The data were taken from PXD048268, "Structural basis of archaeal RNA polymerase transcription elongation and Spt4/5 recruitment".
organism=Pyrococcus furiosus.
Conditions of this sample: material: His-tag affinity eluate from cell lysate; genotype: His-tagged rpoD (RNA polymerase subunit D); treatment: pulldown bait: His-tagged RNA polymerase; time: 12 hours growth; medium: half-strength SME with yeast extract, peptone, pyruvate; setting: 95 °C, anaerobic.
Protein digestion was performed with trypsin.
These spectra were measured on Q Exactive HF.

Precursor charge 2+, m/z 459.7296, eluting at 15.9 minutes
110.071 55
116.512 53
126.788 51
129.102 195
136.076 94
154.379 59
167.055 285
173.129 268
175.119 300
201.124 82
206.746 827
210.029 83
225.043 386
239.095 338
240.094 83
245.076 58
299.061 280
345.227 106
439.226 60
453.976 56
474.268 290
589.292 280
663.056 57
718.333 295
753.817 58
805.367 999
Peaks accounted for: a2 = 173.129, y1 = 175.119, b2 = 201.124, ED internal = 245.076, y3 = 345.227, y4 = 474.268, y5 = 589.292, y6 = 718.333, y7 = 805.367
Interpretation: ISEDEVAR
P(correct): 0.99
Next best: none found
PTMs: none
Elemental formula: C37H63N11O16
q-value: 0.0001
Source protein: Uncharacterized protein (PF1372, Q8U155)
Protein positions: 16-23
Order not shown by the fragments: V6-A7